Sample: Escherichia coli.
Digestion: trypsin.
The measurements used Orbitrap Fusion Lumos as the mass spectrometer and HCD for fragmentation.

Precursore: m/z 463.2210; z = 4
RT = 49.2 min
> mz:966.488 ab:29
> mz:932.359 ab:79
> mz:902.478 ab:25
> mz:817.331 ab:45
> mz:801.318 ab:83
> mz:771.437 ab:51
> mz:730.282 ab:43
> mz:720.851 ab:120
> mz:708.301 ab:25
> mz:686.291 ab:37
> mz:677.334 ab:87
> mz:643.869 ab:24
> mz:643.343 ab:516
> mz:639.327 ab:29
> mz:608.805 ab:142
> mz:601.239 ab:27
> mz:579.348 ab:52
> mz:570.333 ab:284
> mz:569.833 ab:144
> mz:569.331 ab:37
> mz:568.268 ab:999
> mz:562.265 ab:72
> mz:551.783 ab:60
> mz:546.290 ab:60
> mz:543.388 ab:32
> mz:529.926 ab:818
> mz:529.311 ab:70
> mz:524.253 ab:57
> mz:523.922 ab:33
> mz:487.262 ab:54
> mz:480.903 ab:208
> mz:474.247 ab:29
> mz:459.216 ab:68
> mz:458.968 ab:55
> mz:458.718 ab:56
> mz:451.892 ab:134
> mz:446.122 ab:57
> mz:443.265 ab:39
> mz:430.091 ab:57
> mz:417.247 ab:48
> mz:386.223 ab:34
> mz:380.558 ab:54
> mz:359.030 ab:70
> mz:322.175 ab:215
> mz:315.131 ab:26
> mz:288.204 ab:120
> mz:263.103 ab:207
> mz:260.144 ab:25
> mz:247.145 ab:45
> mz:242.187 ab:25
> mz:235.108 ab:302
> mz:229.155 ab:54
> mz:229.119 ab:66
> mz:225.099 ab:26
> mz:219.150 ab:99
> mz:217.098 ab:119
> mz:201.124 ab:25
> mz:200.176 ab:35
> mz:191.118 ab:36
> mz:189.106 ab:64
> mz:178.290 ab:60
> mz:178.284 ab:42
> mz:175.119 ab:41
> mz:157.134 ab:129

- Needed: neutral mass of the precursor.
  In daltons, 1848.855, from (m/z − 1.00728) × 4.

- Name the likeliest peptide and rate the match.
  FDFSHNEAMKPEEIR
Match probability: 0.99

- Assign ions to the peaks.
  y14+++ = 568.268, y13+++ = 529.926, y5 = 643.343, a2 = 235.108, y5++ = 322.175, y12+++ = 480.903, b2 = 263.103, y10++ = 608.805, y11+++ = 451.892, y2 = 288.204, y12++ = 720.851, y11++ = 677.334, precursor-NH3++++ isotope = 459.216, y4 = 546.290, y9++ = 551.783, precursor-H2O++++ = 458.718, precursor-NH3++++ = 458.968, y8++ = 487.262, y6 = 771.437, y3 = 417.247, y1 = 175.119, y6++ = 386.223, SH internal = 225.099, NEA internal = 315.131, y7 = 902.478, MK internal = 260.144, b12-H2O++ = 708.301

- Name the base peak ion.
  That's y14+++ at m/z 568.268, in other words the last 14 residues (DFSHNEAMKPEEIR), charge 3+.